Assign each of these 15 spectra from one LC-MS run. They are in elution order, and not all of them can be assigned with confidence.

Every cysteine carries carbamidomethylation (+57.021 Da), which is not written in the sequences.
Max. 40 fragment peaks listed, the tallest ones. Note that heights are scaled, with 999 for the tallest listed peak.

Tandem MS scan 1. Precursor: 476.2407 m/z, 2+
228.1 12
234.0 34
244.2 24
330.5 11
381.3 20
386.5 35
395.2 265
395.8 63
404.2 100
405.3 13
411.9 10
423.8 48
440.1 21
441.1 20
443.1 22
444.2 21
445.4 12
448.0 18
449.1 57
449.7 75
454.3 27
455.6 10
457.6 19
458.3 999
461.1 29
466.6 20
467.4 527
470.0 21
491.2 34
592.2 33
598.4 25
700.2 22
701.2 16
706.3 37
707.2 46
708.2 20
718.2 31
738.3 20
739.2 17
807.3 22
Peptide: GSTNTSGISK (0.99)
Modified residues: none
Elemental formula: C37H66N12O17
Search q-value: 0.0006
Species: Escherichia coli
Order not shown by the fragments: G1-S2, G7-I8, S9-K10
Ion assignments: 234.0 = y2, 404.2 = y4, 491.2 = y5, 592.2 = y6, 706.3 = y7, 807.3 = y8, 461.1 = b5, 718.2 = b8, 395.2 = y8-H2O²⁺, 443.1 = b5-H2O, 700.2 = b8-H2O, 467.4 = prec-H2O²⁺, 405.3 = y4 13C

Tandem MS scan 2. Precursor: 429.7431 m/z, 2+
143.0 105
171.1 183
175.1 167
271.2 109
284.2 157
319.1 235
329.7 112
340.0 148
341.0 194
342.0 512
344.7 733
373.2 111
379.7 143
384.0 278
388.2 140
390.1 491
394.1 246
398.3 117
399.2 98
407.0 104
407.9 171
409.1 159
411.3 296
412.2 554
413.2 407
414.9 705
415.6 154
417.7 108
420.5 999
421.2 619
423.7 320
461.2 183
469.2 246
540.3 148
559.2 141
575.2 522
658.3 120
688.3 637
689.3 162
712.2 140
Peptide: AVINAASGR (0.99)
Modified residues: none
Elemental formula: C35H63N13O12
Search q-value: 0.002
Species: Escherichia coli
Order not shown by the fragments: A1-V2, S7-G8
Ion assignments: 175.1 = y1, 319.1 = y3, 390.1 = y4, 461.2 = y5, 575.2 = y6, 688.3 = y7, 344.7 = y7²⁺, 171.1 = b2, 284.2 = b3, 398.3 = b4, 469.2 = b5, 540.3 = b6, 143.0 = a2, 420.5 = prec-H2O²⁺, 689.3 = y7 13C

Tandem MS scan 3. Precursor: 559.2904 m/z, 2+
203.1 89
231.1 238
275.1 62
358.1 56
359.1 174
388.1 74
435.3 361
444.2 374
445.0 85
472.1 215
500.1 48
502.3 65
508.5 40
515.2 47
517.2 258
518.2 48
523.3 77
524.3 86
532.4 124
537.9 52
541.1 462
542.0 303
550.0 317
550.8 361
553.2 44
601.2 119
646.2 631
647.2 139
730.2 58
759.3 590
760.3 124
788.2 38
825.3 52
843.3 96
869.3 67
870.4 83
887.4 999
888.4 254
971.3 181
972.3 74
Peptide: TQ[+0.9840]QIEELQK (0.98)
Modified residues: deamidation on Q2
Elemental formula: C47H80N12O19
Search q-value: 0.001
Species: Escherichia coli
Order not shown by the fragments: T1-Q2
Ion assignments: 275.1 = y2, 388.1 = y3, 517.2 = y4, 646.2 = y5, 759.3 = y6, 887.4 = y7, 444.2 = y7²⁺, 231.1 = b2, 359.1 = b3, 472.1 = b4, 601.2 = b5, 730.2 = b6, 843.3 = b7, 971.3 = b8, 869.3 = y7-H2O, 870.4 = y7-NH3, 435.3 = y7-H2O²⁺, 825.3 = b7-H2O, 203.1 = a2, 550.0 = prec-H2O²⁺, 518.2 = y4 13C, 647.2 = y5 13C, 760.3 = y6 13C, 888.4 = y7 13C, 972.3 = b8 13C

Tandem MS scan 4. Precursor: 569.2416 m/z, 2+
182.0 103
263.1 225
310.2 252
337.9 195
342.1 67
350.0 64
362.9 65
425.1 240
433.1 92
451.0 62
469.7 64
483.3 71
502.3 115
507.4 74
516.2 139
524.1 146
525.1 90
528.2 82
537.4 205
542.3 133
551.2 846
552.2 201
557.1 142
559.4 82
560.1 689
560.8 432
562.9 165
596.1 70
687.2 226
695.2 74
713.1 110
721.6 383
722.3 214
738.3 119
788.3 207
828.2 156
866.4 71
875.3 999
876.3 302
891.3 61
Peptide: N[+0.9840]M[+15.9949]STYVDYK (0.99)
Modified residues: deamidation on N1 and oxidation on M2
Elemental formula: C49H72N10O19S
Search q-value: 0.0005
Order not shown by the fragments: N1-M2, Y8-K9
Ion assignments: 310.2 = y2, 425.1 = y3, 524.1 = y4, 687.2 = y5, 788.3 = y6, 875.3 = y7, 350.0 = b3, 451.0 = b4, 713.1 = b6, 828.2 = b7, 433.1 = b4-H2O, 596.1 = b5-H2O, 695.2 = b6-H2O, 263.1 = b2 or y4²⁺, 560.1 = prec-H2O²⁺, 876.3 = y7 13C

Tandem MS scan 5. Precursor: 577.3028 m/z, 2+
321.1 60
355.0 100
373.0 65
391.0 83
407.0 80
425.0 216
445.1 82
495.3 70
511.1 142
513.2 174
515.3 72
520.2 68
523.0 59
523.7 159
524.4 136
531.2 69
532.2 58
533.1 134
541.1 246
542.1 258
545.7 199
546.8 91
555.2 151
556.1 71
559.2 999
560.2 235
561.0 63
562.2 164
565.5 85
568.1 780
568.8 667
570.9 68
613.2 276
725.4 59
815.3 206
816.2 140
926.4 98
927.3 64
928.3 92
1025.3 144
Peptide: KPISN[+0.9840]GAFYR (0.98)
Modified residues: deamidation on N5
Elemental formula: C53H80N14O15
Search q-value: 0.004
Species: Escherichia coli
Order not shown by the fragments: S4-N5, A7-R10
Ion assignments: 556.1 = y4, 613.2 = y5, 815.3 = y7, 928.3 = y8, 1025.3 = y9, 541.1 = b5, 523.0 = b5-H2O, 568.1 = prec-H2O²⁺

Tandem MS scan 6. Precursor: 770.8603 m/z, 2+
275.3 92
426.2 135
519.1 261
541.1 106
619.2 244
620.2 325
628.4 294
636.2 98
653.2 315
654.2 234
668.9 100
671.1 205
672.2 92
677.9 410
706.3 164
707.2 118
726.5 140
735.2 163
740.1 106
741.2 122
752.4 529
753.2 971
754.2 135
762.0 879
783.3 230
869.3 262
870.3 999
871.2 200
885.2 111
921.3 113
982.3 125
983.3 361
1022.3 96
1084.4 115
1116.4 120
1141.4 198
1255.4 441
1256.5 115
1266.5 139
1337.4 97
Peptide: DAVNGTISYTN[+0.9840]EAGK (0.95)
Modified residues: deamidation on N11
Elemental formula: C64H101N17O27
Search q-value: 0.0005
Species: Escherichia coli
Order not shown by the fragments: D1-A2, N11-E12, G14-K15
Ion assignments: 519.1 = y5, 620.2 = y6, 783.3 = y7, 870.3 = y8, 983.3 = y9, 1084.4 = y10, 1141.4 = y11, 1255.4 = y12, 628.4 = y12²⁺, 677.9 = y13²⁺, 671.1 = b7, 921.3 = b9, 1022.3 = b10, 1266.5 = b12, 1337.4 = b13, 619.2 = y12-H2O²⁺, 668.9 = y13-H2O²⁺, 541.1 = b6-NH3, 653.2 = b7-H2O, 741.2 = b8-NH3, 762.0 = prec-H2O²⁺, 672.2 = b7 13C, 871.2 = y8 13C, 1256.5 = y12 13C

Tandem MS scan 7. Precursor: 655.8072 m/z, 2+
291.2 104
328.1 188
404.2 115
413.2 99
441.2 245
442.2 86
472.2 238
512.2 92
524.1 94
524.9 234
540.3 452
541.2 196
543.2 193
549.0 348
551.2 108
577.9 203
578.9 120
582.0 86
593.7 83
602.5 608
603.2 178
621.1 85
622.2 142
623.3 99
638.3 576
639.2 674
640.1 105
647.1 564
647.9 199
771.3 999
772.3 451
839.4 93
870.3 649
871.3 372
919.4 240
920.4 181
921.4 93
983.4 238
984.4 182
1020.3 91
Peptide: GVQCDLAM[+31.9898]IGSK (0.40)
Ion assignments: 291.2 = y3, 404.2 = y4, 638.3 = y6, 577.9 = y10²⁺, 1020.3 = b9, 543.2 = b5-NH3, 647.1 = prec-H2O²⁺

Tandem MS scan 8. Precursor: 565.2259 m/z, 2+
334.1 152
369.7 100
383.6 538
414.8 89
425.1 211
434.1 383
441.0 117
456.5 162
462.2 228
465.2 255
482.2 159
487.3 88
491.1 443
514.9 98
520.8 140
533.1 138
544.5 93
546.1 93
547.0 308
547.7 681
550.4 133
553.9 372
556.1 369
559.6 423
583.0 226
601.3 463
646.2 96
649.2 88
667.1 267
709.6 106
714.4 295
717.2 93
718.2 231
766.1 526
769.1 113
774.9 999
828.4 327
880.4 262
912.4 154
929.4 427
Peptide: DDEWFM[+15.9949]NR via the M+1 peak (0.30)
Ion assignments: 583.0 = y4, 546.1 = b4, 880.4 = y6-H2O, 556.1 = prec-H2O²⁺

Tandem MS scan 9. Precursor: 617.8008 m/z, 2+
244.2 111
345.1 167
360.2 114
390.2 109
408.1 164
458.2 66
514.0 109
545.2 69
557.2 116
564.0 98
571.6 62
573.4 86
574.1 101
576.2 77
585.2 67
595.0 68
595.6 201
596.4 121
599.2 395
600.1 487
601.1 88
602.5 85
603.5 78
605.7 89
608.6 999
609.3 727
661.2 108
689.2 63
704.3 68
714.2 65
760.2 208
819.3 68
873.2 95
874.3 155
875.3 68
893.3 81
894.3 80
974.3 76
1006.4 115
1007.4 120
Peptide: QN[+0.9840]GDDFVLTPK (0.95)
Modified residues: deamidation on N2
Elemental formula: C54H83N13O20
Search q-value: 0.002
Species: Escherichia coli
Order not shown by the fragments: Q1-D4, T9-K11
Ion assignments: 345.1 = y3, 458.2 = y4, 557.2 = y5, 704.3 = y6, 819.3 = y7, 514.0 = b5-NH3, 661.2 = b6-NH3, 760.2 = b7-NH3, 873.2 = b8-NH3, 244.2 = y2 or b2, 608.6 = prec-H2O²⁺

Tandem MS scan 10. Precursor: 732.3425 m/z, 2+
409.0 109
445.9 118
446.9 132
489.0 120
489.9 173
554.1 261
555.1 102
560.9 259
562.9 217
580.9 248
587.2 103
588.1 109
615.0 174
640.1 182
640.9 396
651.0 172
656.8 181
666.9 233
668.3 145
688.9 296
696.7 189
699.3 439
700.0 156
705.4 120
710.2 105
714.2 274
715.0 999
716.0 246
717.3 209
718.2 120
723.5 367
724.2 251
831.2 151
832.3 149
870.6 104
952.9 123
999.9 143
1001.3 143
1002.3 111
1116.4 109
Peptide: LAYDGLNYN[+0.9840]TYR (0.85) or LAYDGLN[+0.9840]YNTYR (0.05)
Localization is not certain.
Modified residues: deamidation on N9
Elemental formula: C66H94N16O22
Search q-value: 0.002
Species: Escherichia coli
Order not shown by the fragments: L1-Y3, G5-L6, N9-R12
Ion assignments (first sequence): 554.1 = y4, 717.3 = y5, 831.2 = y6, 1001.3 = y8, 1116.4 = y9, 699.3 = y5-H2O, 723.5 = prec-H2O²⁺, 555.1 = y4 13C, 718.2 = y5 13C, 1002.3 = y8 13C

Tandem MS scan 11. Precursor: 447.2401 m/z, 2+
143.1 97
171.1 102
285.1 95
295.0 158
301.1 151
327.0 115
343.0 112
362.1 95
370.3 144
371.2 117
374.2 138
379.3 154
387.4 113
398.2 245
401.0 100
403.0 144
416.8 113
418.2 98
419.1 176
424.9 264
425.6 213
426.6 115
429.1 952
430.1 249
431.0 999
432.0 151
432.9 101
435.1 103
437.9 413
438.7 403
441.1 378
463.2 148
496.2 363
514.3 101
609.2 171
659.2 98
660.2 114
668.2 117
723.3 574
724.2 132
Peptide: GLNIFN[+0.9840]SK (0.95)
Modified residues: deamidation on N6
Elemental formula: C40H64N10O13
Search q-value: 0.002
Species: Escherichia coli
Order not shown by the fragments: G1-L2, F5-N6, S7-K8
Ion assignments: 496.2 = y4, 609.2 = y5, 723.3 = y6, 362.1 = y6²⁺, 171.1 = b2, 285.1 = b3, 398.2 = b4, 660.2 = b6, 143.1 = a2, 437.9 = prec-H2O²⁺, 724.2 = y6 13C

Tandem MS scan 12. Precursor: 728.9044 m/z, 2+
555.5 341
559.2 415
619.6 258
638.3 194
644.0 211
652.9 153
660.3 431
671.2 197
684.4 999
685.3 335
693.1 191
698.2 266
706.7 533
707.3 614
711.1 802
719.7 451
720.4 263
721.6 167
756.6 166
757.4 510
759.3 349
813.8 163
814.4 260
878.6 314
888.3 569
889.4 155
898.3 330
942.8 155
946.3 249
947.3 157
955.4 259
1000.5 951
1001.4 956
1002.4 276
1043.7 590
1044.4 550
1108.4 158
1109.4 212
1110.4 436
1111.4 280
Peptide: PGTSILEVTGEVVR (0.90)
Modified residues: none
Elemental formula: C63H109N17O22
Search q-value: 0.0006
Species: Escherichia coli
Order not shown by the fragments: P1-I5, E11-R14
Ion assignments: 559.2 = y5, 660.3 = y6, 759.3 = y7, 888.3 = y8, 1001.4 = y9, 698.2 = b7, 898.3 = b9, 955.4 = b10, 719.7 = prec-H2O²⁺, 889.4 = y8 13C, 1002.4 = y9 13C

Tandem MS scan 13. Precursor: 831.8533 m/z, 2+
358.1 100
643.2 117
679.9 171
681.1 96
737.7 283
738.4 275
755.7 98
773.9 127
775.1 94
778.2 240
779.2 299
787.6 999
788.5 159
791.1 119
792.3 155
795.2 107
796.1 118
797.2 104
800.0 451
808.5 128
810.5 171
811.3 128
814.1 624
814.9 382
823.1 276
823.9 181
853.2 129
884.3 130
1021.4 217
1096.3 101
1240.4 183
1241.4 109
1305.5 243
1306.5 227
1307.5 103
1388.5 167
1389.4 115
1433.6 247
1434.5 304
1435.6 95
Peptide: M[+15.9949]QFGSGWW[+15.9949]FNDQK (0.25)
Ion assignments: 853.2 = y6, 1096.3 = y8, 1240.4 = y10, 1388.5 = b11, 1021.4 = y7-H2O, 792.3 = b7-H2O, 1241.4 = y10 13C, 1389.4 = b11 13C

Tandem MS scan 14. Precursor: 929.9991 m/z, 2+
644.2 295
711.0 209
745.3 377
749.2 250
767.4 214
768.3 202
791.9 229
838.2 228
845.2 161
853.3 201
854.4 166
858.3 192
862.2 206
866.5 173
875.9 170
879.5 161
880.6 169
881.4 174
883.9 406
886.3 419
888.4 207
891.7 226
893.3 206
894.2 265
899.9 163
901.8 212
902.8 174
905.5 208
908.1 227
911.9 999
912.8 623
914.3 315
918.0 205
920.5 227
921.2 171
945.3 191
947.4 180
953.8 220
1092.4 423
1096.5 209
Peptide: PQIDTLVFSITPDASVR (0.85)
Modified residues: none
Elemental formula: C83H135N21O27
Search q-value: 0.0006
Species: Escherichia coli
Order not shown by the fragments: Q2-V7, P12-R17
Ion assignments: 644.2 = y6, 745.3 = y7, 858.3 = y8, 945.3 = y9, 1092.4 = y10, 881.4 = y16²⁺, 767.4 = b7, 914.3 = b8, 749.2 = b7-H2O, 1096.5 = b10-H2O, 921.2 = prec-H2O²⁺

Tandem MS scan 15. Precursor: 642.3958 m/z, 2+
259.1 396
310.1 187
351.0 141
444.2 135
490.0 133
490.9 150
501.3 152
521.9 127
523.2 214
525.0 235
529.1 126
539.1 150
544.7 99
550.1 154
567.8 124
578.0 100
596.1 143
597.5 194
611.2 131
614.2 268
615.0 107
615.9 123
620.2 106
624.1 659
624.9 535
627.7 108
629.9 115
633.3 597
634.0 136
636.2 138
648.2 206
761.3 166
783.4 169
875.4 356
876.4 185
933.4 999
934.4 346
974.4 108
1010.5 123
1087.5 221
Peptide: [+26.0157]-AVLVNIFGGIVR (0.85)
Modified residues: an acetaldehyde adduct on the N-terminus
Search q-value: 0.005
Species: Escherichia coli
Order not shown by the fragments: A1-V2, G9-I10, V11-R12
Ion assignments: 444.2 = y4, 501.3 = y5, 648.2 = y6, 761.3 = y7, 875.4 = y8, 974.4 = y9, 1087.5 = y10, 310.1 = b3, 523.2 = b5, 636.2 = b6, 783.4 = b7, 1010.5 = b10, 633.3 = prec-H2O²⁺, 876.4 = y8 13C

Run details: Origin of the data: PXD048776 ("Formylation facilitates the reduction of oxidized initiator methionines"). Organism(s): Escherichia coli. The study asks how formylation or acetylation of initiator methionines affects their oxidation and their enzymatic reduction by methionine sulfoxide reductases. These two runs appear to be in vitro assays of a formylated MobB N-terminal substrate reduced by MsrA or by MsrB. Sample conditions: method: C18 nanoLC, Orbitrap Fusion Lumos, positive mode, DDA CID. Enzyme used for proteolysis: trypsin. Method used for fragmentation: CID. MS2 resolution: low (0.5 m/z tolerance).